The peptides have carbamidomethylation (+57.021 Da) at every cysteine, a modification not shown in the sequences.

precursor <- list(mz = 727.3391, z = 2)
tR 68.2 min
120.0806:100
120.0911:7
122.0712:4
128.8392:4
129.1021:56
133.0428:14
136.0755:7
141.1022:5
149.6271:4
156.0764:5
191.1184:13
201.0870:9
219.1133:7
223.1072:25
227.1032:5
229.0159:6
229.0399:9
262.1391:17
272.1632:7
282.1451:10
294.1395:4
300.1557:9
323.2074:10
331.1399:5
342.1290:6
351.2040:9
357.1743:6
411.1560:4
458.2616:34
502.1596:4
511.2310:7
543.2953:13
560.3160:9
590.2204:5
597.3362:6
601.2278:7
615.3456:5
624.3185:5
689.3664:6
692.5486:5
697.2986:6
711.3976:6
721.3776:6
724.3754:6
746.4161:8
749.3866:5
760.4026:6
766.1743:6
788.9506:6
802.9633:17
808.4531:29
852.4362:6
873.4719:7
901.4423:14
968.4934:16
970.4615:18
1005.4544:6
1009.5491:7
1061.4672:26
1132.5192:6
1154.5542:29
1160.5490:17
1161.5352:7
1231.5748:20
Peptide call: KVFANPEDCVAFG (strong, 90%)
Elemental formula: C65H96N16O20S
Explained intensity: 35%
Bonds covered: 5 of 12
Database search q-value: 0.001
Protein match: Microsomal glutathione S-transferase 1 (MGST1, P10620)
Location: 42-54
Protein's organism: Homo sapiens
Residues the ladder does not order: K1-N5, P6-D8, F12-G13
Fragment annotation: y2 223.1072, y3 294.1395, b5 560.3160, b8 901.4423, b9 1061.4672, b10 1160.5490, b11 1231.5748, b5-NH3 543.2953, int CVA 331.1399, int PED 342.1290, int PEDC 502.1596, int PEDCV 601.2278, immonium F 120.0806, immonium C(cam) 133.0428

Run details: Taxonomy: Homo sapiens. Digestion enzyme: Lys-N. Fragmentation: HCD; instrument: Orbitrap Eclipse.